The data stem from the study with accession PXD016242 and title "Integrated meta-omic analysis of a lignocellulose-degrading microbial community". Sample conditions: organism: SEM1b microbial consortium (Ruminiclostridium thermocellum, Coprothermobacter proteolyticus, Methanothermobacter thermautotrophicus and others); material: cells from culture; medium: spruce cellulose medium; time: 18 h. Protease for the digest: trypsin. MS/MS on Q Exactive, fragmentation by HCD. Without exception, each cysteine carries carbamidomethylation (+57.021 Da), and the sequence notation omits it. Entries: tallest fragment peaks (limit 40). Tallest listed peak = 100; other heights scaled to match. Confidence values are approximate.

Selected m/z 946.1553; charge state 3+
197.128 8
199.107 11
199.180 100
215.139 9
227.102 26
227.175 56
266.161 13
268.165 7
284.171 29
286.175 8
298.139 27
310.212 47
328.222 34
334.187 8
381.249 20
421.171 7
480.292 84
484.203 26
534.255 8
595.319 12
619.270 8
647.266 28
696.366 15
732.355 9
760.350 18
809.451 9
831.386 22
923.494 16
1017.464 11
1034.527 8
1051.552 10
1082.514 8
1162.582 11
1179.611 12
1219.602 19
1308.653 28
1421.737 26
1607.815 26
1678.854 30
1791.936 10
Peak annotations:
mz,ion
284.171,y2 +HK
480.292,y4 +PV
595.319,y5 +D
696.366,y6 +T
809.451,y7 +L
923.494,y8 +N
1051.552,y9 +Q
1179.611,y10 +Q
1308.653,y11 +E
1421.737,y12 +L
1607.815,y13 +W
1678.854,y14 +A
1791.936,y15 +I
1219.602,y21 2+
227.175,b2 +LI
328.222,b3 +T
266.161,y2-H2O
1034.527,y9-NH3
1162.582,y10-NH3
310.212,b3-H2O
381.249,b4-H2O
199.180,a2
197.128,internal-PV
199.107,internal-PE-CO
215.139,internal-IT
227.102,internal-PE
268.165,internal-ITA-H2O
286.175,internal-ITA
298.139,internal-APE
334.187,internal-PVH
421.171,internal-AGEY
484.203,internal-PEAGE
647.266,internal-PEAGEY
Leading candidate: LITAPEAGEYIAWLEQQNLTDPVHK
Reliability: 0.99
Could also be: none
PTMs: none; Calculated monoisotopic mass: 2835.4443 Da; Mass error: -0.1 ppm; Cleavages seen: 16 of 24; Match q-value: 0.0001; Taxon: Coprothermobacter proteolyticus; Observed mass: 2835.444 Da; Residues whose order the peaks leave open: P5-Y10, P22-V23, H24-K25